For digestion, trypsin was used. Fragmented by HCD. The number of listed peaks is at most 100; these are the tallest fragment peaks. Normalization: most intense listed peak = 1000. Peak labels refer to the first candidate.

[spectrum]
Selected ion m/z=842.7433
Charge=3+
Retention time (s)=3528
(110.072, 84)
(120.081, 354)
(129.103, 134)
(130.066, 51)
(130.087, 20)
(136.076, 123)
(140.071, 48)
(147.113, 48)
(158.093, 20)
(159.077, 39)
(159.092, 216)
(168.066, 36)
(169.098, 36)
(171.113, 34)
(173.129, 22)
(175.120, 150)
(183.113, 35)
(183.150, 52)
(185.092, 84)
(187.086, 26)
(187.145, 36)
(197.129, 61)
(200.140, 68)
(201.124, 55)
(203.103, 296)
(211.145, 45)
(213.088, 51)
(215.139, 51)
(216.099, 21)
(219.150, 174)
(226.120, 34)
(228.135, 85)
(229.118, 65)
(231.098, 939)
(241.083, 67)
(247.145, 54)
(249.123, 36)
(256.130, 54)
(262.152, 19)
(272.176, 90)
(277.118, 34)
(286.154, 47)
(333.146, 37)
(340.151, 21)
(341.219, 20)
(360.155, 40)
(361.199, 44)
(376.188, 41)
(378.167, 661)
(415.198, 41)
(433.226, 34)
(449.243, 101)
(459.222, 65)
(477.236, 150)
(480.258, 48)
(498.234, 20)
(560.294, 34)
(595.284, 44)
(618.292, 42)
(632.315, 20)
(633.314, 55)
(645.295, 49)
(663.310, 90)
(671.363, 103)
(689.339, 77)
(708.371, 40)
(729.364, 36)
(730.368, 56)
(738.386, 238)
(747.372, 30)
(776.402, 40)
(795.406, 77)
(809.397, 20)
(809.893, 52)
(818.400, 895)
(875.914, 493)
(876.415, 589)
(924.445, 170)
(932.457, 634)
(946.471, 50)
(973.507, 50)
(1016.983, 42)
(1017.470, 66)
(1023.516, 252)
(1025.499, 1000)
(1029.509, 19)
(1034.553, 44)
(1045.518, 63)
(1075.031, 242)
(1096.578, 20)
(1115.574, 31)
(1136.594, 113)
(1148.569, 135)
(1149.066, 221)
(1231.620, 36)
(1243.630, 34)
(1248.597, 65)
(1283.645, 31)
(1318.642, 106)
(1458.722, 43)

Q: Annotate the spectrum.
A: 175.120 (y(1)), 361.199 (y(2)), 671.363 (y(5)), 633.314 (y(10)(2+)), 738.386 (y(12)(2+)), 818.400 (y(13)(2+)), 875.914 (y(14)(2+)), 932.457 (y(15)(2+)), 1025.499 (y(16)(2+)), 1075.031 (y(17)(2+)), 1148.569 (y(18)(2+)), 231.098 (b(2)), 378.167 (b(3)), 477.236 (b(4)), 663.310 (b(5)), 776.402 (b(6)), 158.093 (y(1)-NH3), 973.507 (y(7)-NH3), 1248.597 (y(10)-NH3), 809.397 (y(13)-H2O(2+)), 809.893 (y(13)-NH3(2+)), 1016.983 (y(16)-NH3(2+)), 213.088 (b(2)-H2O), 360.155 (b(3)-H2O), 459.222 (b(4)-H2O), 203.103 (a(2)), 449.243 (a(4)), 171.113 (internal-LG), 183.150 (internal-PL-CO), 197.129 (internal-PV), 201.124 (internal-LD-CO), 211.145 (internal-PL), 219.150 (internal-FV-CO), 229.118 (internal-LD), 247.145 (internal-FV), 249.123 (internal-EF-CO), 277.118 (internal-EF), 286.154 (internal-VW), 376.188 (internal-EFV), 415.198 (internal-WLD), 433.226 (internal-FVW), 120.081 (immonium F), 136.076 (immonium Y), 159.092 (immonium W), 876.415 (y(14)(2+)+i), 1149.066 (y(18)(2+)+i)

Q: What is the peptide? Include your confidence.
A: TEFVWLDC[Carbamidomethyl]PLGSMYRPVNWR 0.99

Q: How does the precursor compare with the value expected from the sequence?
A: The error is +3.8 ppm, given a calculated m/z of 842.7401.

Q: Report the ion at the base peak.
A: m/z 1025.499 is due to y(16)(2+), that is, the last 16 residues (WLDCPLGSMYRPVNWR), charge 2+.

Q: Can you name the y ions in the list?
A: y1, y2, y5, y10, y12, y13, y14, y15, y16, y17 and y18.

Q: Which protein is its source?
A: Protein FAM187B (FAM187B, Q17R55), residues 227 to 246.